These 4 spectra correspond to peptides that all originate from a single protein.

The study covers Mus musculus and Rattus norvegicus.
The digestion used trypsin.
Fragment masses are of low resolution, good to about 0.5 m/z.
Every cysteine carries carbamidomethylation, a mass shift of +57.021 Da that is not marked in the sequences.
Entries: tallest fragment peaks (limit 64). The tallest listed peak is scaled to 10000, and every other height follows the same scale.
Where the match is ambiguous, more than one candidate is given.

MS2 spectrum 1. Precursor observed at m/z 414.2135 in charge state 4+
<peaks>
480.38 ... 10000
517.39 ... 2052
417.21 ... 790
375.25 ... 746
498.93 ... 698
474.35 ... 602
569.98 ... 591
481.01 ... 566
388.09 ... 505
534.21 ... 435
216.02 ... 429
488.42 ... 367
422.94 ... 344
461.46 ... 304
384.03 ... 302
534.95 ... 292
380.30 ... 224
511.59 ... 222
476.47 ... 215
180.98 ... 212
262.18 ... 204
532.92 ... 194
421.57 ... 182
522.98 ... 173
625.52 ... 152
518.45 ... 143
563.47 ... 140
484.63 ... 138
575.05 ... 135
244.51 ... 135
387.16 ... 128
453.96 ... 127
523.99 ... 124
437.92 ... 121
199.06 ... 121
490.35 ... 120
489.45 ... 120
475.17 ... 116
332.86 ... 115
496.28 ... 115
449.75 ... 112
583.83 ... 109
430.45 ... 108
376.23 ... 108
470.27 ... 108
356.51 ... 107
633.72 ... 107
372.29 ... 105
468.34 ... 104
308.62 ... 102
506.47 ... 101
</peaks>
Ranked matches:
1. SQGDQAAHQDKILSR - 99%
Fragment ions: 216.02 -> b_2 | 262.18 -> y_2 | 375.25 -> y_3 | 376.23 -> y_3 iso1 | 388.09 -> b_4 | 480.38 -> y_13 3+ | 488.42 -> y_4 | 489.45 -> y_4 iso1 | 498.93 -> y_8 2+ | 517.39 -> y_14-H2O 3+ or y_14-NH3 3+ | 569.98 -> y_10 2+

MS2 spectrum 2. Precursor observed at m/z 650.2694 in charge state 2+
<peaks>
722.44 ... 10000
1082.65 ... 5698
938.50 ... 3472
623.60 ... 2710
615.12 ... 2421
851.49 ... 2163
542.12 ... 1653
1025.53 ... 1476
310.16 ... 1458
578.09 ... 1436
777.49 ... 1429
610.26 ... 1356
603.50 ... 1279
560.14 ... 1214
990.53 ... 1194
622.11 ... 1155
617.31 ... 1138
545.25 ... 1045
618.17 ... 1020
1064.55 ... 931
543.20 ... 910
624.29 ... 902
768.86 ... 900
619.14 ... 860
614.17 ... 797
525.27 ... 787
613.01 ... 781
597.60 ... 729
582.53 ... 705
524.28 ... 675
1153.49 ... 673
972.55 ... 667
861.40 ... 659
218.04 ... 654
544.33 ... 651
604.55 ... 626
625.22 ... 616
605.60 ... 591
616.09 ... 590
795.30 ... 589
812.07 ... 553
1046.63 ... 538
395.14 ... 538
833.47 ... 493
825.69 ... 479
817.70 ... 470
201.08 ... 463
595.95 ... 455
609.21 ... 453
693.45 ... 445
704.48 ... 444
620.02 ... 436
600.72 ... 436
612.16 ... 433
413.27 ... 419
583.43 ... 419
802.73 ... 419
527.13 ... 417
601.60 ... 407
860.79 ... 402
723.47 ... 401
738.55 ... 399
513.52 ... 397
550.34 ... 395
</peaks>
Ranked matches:
1. GCGSSEPWEYK - 99%
Fragment ions: 218.04 -> b_2 | 310.16 -> y_2 | 513.52 -> y_8 2+ | 542.12 -> y_9 2+ | 550.34 -> a_6 | 560.14 -> b_6-H2O | 578.09 -> b_6 | 622.11 -> y_10 2+ | 704.48 -> y_5-H2O | 722.44 -> y_5 | 723.47 -> y_5 iso1 | 851.49 -> y_6 | 861.40 -> b_8 | 938.50 -> y_7 | 972.55 -> b_9-H2O | 990.53 -> b_9 | 1025.53 -> y_8 | 1064.55 -> y_9-H2O | 1082.65 -> y_9 | 1153.49 -> b_10

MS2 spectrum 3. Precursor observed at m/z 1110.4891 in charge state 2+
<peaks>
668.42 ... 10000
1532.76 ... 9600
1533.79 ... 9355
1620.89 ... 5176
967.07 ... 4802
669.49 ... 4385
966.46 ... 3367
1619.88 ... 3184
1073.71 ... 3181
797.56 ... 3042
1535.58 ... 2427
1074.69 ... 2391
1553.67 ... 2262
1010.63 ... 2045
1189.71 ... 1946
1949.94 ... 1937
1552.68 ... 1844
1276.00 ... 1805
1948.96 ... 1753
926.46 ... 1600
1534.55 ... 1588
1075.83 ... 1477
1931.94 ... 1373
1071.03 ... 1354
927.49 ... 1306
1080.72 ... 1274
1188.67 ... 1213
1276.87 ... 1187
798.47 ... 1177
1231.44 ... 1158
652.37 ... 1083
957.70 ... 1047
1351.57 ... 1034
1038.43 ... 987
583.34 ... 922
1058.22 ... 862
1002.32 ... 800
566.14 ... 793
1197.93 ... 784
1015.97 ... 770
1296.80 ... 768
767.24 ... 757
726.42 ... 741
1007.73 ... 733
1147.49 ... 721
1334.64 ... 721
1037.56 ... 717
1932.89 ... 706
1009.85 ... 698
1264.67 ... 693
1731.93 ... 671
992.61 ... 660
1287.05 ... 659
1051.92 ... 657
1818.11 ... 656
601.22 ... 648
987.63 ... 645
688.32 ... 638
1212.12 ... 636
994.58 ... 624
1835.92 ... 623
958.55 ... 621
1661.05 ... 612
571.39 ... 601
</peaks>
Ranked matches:
1. GGSSPSQSPCSDFEEPWLPR - 99%
Fragment ions: 571.39 -> y_4 | 583.34 -> b_7-H2O | 601.22 -> b_7 | 668.42 -> y_5 | 669.49 -> y_5 iso1 | 688.32 -> b_8 | 797.56 -> y_6 | 798.47 -> y_6 iso1 | 926.46 -> y_7 | 957.70 -> y_16-H2O 2+ | 966.46 -> y_16 2+ | 1073.71 -> y_8 | 1074.69 -> y_8 iso1 | 1147.49 -> b_12 | 1188.67 -> y_9 | 1276.00 -> y_10 | 1276.87 -> y_10 iso1 | 1532.76 -> y_12 | 1533.79 -> y_12 iso1 | 1535.58 -> b_15-NH3 | 1552.68 -> b_15 | 1619.88 -> y_13 | 1835.92 -> b_17 | 1931.94 -> y_16 | 1932.89 -> y_16 iso1 | 1948.96 -> b_18 | 1949.94 -> b_18 iso1

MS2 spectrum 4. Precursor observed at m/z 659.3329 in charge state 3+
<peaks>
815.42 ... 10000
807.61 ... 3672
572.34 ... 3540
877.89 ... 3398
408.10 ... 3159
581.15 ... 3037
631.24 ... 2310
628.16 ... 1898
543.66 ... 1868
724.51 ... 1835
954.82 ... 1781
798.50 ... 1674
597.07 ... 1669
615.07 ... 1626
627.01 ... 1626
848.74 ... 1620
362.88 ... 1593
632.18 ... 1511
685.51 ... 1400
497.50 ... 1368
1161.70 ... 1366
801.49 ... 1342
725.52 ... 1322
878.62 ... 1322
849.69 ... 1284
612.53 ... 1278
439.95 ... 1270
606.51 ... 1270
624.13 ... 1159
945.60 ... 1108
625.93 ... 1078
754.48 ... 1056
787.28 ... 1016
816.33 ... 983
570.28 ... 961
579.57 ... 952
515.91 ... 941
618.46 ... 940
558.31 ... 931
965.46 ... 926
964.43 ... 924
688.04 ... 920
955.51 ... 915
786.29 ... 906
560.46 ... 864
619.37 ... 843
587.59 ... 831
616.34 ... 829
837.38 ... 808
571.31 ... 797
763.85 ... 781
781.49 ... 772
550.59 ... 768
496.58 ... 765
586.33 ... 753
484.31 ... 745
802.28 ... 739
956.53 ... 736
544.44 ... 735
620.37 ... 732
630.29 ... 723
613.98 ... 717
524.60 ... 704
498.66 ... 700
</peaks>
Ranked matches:
1. KNSGAGAVLFSEPSAQEQR - 99%
Fragment ions: 408.10 -> y_7 2+ | 560.46 -> y_4 | 572.34 -> b_12-H2O 2+ | 581.15 -> b_12 2+ | 586.33 -> b_7 | 631.24 -> y_5 | 685.51 -> b_8 | 763.85 -> b_16-H2O 2+ | 781.49 -> b_9-NH3 | 798.50 -> b_9 | 815.42 -> y_7 | 816.33 -> y_7 iso1 | 837.38 -> b_17 2+ | 945.60 -> b_10 | 1161.70 -> b_12

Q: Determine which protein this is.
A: NHS-like protein 1 (Nhsl1, Q8CAF4, Mus musculus).